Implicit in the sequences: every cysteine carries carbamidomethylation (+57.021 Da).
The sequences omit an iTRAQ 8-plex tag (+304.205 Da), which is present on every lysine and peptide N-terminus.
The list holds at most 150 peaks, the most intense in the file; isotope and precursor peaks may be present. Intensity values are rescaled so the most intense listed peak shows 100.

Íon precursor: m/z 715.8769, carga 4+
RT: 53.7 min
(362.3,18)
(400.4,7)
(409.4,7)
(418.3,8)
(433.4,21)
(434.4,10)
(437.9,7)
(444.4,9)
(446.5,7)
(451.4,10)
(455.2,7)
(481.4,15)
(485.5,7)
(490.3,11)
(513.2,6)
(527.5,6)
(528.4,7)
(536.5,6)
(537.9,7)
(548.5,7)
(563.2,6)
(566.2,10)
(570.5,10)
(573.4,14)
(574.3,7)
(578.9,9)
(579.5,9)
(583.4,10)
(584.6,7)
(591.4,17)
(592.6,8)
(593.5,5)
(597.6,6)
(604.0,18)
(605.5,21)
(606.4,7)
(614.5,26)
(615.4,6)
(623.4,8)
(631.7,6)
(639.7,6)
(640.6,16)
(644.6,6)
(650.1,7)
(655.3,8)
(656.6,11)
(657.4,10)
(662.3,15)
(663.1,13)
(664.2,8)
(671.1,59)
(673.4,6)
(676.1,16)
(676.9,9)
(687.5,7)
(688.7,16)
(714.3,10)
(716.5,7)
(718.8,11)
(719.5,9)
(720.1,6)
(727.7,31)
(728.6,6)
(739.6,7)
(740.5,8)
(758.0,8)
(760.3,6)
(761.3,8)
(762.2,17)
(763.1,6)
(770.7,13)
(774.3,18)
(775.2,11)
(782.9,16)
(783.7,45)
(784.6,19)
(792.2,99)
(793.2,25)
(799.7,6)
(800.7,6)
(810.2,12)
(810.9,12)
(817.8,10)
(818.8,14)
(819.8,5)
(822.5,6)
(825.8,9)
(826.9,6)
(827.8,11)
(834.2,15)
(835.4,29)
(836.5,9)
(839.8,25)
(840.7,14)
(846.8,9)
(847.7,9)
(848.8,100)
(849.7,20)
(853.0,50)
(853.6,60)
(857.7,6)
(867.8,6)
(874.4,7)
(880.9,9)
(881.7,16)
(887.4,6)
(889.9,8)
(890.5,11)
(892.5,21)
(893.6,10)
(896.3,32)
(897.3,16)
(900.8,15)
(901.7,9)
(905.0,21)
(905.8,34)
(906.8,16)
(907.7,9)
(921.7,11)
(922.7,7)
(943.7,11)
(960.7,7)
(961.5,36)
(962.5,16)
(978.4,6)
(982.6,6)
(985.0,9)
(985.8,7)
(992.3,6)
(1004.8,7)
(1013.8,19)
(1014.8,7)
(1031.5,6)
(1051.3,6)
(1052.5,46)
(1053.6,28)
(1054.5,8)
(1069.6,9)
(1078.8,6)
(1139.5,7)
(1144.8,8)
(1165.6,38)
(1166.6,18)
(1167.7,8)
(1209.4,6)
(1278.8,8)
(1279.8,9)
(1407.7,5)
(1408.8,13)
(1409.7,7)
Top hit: GAGTDEGCLIEILASRNPEEIRR
P(correct): 0.99
Precursor error: -1.1 ppm
Explained intensity: 37%
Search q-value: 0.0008
Source protein: Annexin A4 (Anxa4, P55260)
Location: 101-123
Fragment ions: y3 = 444.4 | y4 = 573.4 | y8 = 1069.6 | y9++ = 578.9 | y10++ = 614.5 | y11++ = 671.1 | y12++ = 727.7 | y13++ = 792.2 | y14++ = 848.8 | y15++ = 905.0 | y17++ = 1013.8 | b1 = 362.3 | b2 = 433.4 | b3 = 490.3 | b4 = 591.4 | b6 = 835.4 | b7 = 892.5 | b8 = 1052.5 | b9 = 1165.6 | b10 = 1278.8 | b11 = 1407.7 | b13++ = 817.8 | b14++ = 853.0 | b19++ = 1144.8 | y4 13C = 574.3 | b4 13C = 592.6 | b6 13C = 836.5 | b7 13C = 893.6 | b8 13C = 1053.6 | b9 13C = 1166.6

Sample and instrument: This sample is of Rattus rattus origin. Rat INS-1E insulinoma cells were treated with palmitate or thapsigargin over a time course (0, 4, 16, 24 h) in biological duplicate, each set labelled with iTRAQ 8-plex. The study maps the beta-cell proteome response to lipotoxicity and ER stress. Experimental condition: material: INS-1E insulinoma cells; strain: INS-1E. Proteins were digested with trypsin. Instrument = LTQ Orbitrap Velos; fragmentation = CID. Expect fragment mass errors of up to 0.5 m/z.